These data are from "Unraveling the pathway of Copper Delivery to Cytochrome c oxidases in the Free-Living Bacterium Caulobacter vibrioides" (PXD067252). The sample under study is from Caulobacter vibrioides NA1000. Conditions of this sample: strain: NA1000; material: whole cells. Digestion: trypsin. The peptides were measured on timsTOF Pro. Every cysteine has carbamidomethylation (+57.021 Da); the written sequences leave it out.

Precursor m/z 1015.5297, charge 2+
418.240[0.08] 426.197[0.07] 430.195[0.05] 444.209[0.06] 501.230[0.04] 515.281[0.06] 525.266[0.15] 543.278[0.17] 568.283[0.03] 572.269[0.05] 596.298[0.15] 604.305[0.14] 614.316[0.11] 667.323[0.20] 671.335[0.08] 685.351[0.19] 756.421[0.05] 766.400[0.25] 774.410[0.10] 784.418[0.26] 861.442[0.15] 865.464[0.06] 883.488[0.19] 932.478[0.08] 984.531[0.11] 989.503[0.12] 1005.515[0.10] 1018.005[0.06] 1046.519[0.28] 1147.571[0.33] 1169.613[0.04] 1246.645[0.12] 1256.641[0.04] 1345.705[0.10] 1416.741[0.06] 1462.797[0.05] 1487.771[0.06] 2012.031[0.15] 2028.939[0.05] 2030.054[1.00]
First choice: LDNTVAAVVTGGASGLGEATAR
Assignment confidence: 0.99
Not ruled out: none found
PTMs: none
Precursor error: +0.4 ppm
Bonds covered: 13 of 21
Protein: 3-hydroxyacyl CoA dehydrogenase (CCNA_00123, A0A0H3C4J0)
Species: Caulobacter vibrioides
Measured neutral mass: 2029.045 Da
Order not shown by the fragments: L1-T4, G15-L16, G17-E18, A19-R22
Peak identities:
418.240[0.08] [y4] 426.197[0.07] [b4-H2O] 430.195[0.05] [int(DNTV)] 444.209[0.06] [b4] 501.230[0.04] [?] 515.281[0.06] [a5] 525.266[0.15] [b5-H2O] 543.278[0.17] [b5] 568.283[0.03] [?] 572.269[0.05] [?] 596.298[0.15] [b6-H2O] 604.305[0.14] [y6] 614.316[0.11] [b6] 667.323[0.20] [?] 671.335[0.08] [?] 685.351[0.19] [b7] 756.421[0.05] [a8] 766.400[0.25] [b8-H2O] 774.410[0.10] [y8] 784.418[0.26] [b8] 861.442[0.15] [y9] 865.464[0.06] [?] 883.488[0.19] [b9] 932.478[0.08] [y10] 984.531[0.11] [b10] 989.503[0.12] [y11] 1005.515[0.10] [?] 1018.005[0.06] [?] 1046.519[0.28] [y12] 1147.571[0.33] [y13] 1169.613[0.04] [b13] 1246.645[0.12] [y14] 1256.641[0.04] [b14] 1345.705[0.10] [y15] 1416.741[0.06] [y16] 1462.797[0.05] [?] 1487.771[0.06] [y17] 2012.031[0.15] [?] 2028.939[0.05] [?] 2030.054[1.00] [precursor]